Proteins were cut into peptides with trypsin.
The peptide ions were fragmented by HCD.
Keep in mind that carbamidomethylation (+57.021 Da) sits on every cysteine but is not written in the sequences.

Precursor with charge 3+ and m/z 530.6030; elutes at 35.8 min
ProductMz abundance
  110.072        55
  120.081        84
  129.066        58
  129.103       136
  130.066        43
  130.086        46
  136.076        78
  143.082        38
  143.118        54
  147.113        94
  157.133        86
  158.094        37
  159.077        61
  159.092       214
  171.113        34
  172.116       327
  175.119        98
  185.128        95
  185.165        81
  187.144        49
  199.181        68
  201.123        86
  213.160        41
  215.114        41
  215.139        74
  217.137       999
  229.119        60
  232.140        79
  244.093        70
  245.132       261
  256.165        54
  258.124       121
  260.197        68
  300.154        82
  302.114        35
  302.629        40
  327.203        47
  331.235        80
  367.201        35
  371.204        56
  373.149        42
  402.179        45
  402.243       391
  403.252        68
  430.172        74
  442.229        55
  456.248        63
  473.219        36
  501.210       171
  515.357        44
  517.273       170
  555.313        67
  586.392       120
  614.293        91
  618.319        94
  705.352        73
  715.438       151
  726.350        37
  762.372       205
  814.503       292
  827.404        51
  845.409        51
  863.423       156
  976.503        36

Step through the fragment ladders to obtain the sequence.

The precursor at m/z 530.6030 with charge 3+ has a neutral mass of 1588.787 Da.

The y ions, taken from the C-terminus, build up from water plus a proton (19.018):
y1 175.119: +156.101 = R
y2 232.140: +57.021 = G
y4 402.243: +170.103 = tentatively A + V, or G + L/I, order unknown
y5 517.273: +115.030 = D
y6 618.319: +101.046 = T
y7 705.352: +87.033 = S
y8 762.372: +57.020 = G
y9 863.423: +101.051 = T
y10 976.503: +113.080 = L/I
From: last y ion; to: whole peptide (MH+); difference: 613.29 = a stretch of undetermined residues

b ions, from the N-terminus, starting at a proton (1.007):
b? 129.066: +128.059 = tentatively Q, or A + G, order unknown
b? 244.093: +115.027 = D
b? 430.172: +186.079 = W
b? 501.210: +71.038 = A
b? 614.293: +113.083 = L/I

What the steps support is [128.059]DWALLTGSTD[170.103]GR; they leave the rest open. L is written for L/I.

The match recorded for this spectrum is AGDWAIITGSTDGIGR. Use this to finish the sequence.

128.059 = AG (calculated 128.059)
170.103 = GI (calculated 170.106)
The whole peptide comes to 1588.785 Da, against 1588.787 measured.

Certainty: 99%
Assigned peaks:
m/z 402.243: y4
m/z 159.092: Imm-W
m/z 762.372: y8
m/z 501.210: b5
m/z 517.273: y5
m/z 863.423: y9
m/z 175.119: y1
m/z 618.319: y6
m/z 614.293: b6
m/z 232.140: y2
m/z 430.172: b4
m/z 705.352: y7
m/z 244.093: b3
m/z 129.066: b2
m/z 845.409: y9-H2O
m/z 402.179: a4
m/z 373.149: DWA internal
m/z 215.114: y2-NH3
m/z 158.094: y1-NH3
m/z 976.503: y10